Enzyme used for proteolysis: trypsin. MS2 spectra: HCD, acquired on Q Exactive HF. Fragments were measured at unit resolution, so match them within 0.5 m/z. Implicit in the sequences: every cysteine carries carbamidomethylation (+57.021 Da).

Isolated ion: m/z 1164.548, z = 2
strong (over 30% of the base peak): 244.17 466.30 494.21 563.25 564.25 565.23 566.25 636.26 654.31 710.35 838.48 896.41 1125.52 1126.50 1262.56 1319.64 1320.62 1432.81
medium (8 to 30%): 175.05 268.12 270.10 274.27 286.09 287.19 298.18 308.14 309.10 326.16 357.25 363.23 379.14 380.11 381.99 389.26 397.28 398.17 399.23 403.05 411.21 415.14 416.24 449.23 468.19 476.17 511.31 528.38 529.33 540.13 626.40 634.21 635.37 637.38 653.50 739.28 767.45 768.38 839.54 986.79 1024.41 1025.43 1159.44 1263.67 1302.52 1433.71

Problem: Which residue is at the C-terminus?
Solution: Arginine, symbol R.

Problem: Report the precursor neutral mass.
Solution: Applying (m/z − 1.00728) × 2 yields 2327.081 Da.

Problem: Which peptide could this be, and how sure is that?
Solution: DAGLHCLELGHTGEAGPHAMVR
Reliability: 99%

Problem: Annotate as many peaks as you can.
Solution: 175.05 (y1); 244.17 (b3); 274.27 (y2); 357.25 (b4); 466.30 (a5); 476.17 (b5-H2O or y4); 494.21 (b5); 563.25 (y11++); 636.26 (b6-H2O); 654.31 (b6); 710.35 (y6); 739.28 (a7); 767.45 (y7 or b7); 838.48 (y8); 839.54 (y8 iso1); 896.41 (b8); 1024.41 (y10); 1025.43 (y10 iso1); 1125.52 (y11); 1126.50 (y11 iso1); 1262.56 (y12); 1263.67 (y12 iso1); 1319.64 (y13); 1320.62 (y13 iso1); 1432.81 (y14); 1433.71 (y14 iso1)

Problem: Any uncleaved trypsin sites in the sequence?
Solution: Zero.

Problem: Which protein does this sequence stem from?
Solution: Phosphoribosylformylglycinamidine synthase (PFAS, O15067), residues 970 to 991.